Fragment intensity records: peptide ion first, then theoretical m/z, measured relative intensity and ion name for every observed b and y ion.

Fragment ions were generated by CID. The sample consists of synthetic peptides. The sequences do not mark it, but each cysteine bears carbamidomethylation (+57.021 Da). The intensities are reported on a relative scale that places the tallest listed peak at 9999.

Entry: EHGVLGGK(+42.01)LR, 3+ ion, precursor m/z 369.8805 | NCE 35
(175.119 1000) "y1"
(229.658 900) "y3++"
(258.169 3701) "y4++"
(268.645 1600) "b5++"
(286.679 9999) "y5++"
(288.203 6801) "y2"
(297.156 1100) "b6++"
(325.666 500) "b7++"
(343.221 1500) "y6++"
(410.719 3100) "b8++"
(421.266 100) "y8++"
(423.199 1500) "b4"
(458.309 1600) "y3"
(467.261 1000) "b9++"
(489.796 300) "y9++"
(515.330 3000) "y4"
(536.283 3701) "b5"
(572.352 5800) "y5"
(593.304 1200) "b6"
(650.326 200) "b7"
(820.431 100) "b8"

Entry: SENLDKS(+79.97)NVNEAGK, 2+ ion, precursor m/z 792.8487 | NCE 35
(275.171 4799) "y3"
(331.125 3300) "b3"
(404.214 3999) "y4"
(427.668 1600) "b7++"
(444.209 4699) "b4"
(449.687 100) "y8++"
(484.690 400) "b8++"
(513.734 1100) "y9++"
(518.257 9101) "y5"
(534.224 600) "b9++"
(559.236 9999) "b5"
(571.248 800) "y10++"
(591.245 400) "b10++"
(617.325 2300) "y6"
(627.790 1300) "y11++"
(655.767 600) "b11++"
(684.811 9901) "y12++"
(687.331 4599) "b6"
(691.285 4499) "b12++"
(719.796 1999) "b13++"
(731.368 6801) "y7"
(749.333 3401) "y13++"
(854.329 700) "b7"
(898.367 5000) "y8"
(968.372 300) "b8"
(1026.462 6801) "y9"
(1067.441 4499) "b9"
(1141.489 4699) "y10"
(1181.483 1800) "b10"
(1254.573 1300) "y11"
(1310.526 2400) "b11"
(1368.615 500) "y12"
(1381.563 2600) "b12"
(1438.585 800) "b13"

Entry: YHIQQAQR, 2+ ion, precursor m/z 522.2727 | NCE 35
(175.119 400) "y1"
(271.640 200) "b4++"
(301.130 7001) "b2"
(303.178 400) "y2"
(371.188 200) "b6++"
(372.212 200) "y6++"
(374.215 800) "y3"
(414.214 3601) "b3"
(435.217 200) "b7++"
(440.741 3999) "y7++"
(502.273 1999) "y4"
(542.272 700) "b4"
(630.332 5000) "y5"
(670.331 500) "b5"
(741.368 300) "b6"
(743.416 9999) "y6"
(869.426 400) "b7"
(880.475 100) "y7"

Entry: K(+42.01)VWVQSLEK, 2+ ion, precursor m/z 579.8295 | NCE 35
(270.181 2099) "b2"
(276.155 200) "y2"
(389.239 200) "y3"
(456.261 1700) "b3"
(476.271 900) "y4"
(555.329 800) "b4"
(604.330 1400) "y5"
(683.388 300) "b5"
(703.398 2300) "y6"
(883.504 200) "b7"
(889.478 9999) "y7"
(988.546 300) "y8"
(1012.546 400) "b8"

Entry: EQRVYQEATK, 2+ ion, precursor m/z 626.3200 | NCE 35
(248.160 889) "y2"
(319.198 1111) "y3"
(414.210 444) "b3"
(448.240 666) "y4"
(497.769 444) "y8++"
(513.278 444) "b4"
(553.267 1999) "b9++"
(561.799 9999) "y9++"
(576.299 889) "y5"
(676.341 666) "b5"
(739.362 666) "y6"
(804.400 1333) "b6"
(838.430 444) "y7"
(933.442 1777) "b7"
(994.532 222) "y8"
(1004.480 2666) "b8"
(1105.527 1999) "b9"

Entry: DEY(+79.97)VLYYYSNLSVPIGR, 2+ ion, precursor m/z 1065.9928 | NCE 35
(345.224 200) "y3"
(428.256 200) "y8++"
(442.277 9999) "y4"
(471.772 200) "y9++"
(488.106 200) "b3"
(541.346 1500) "y5"
(587.175 1200) "b4"
(628.378 2400) "y6"
(700.259 1200) "b5"
(716.367 400) "y12++"
(741.462 1100) "y7"
(822.443 200) "y14++"
(855.505 400) "y8"
(863.322 2300) "b6"
(942.537 2300) "y9"
(1008.479 2099) "y16++"
(1026.386 4399) "b7"
(1105.600 2600) "y10"
(1189.449 1899) "b8"
(1268.663 2700) "y11"
(1276.481 400) "b9"
(1390.524 500) "b10"
(1431.727 1600) "y12"
(1503.608 3300) "b11"
(1544.811 900) "y13"
(1590.640 1100) "b12"
(1643.879 100) "y14"
(1689.708 4599) "b13"
(1786.761 200) "b14"
(1899.845 400) "b15"
(1956.867 200) "b16"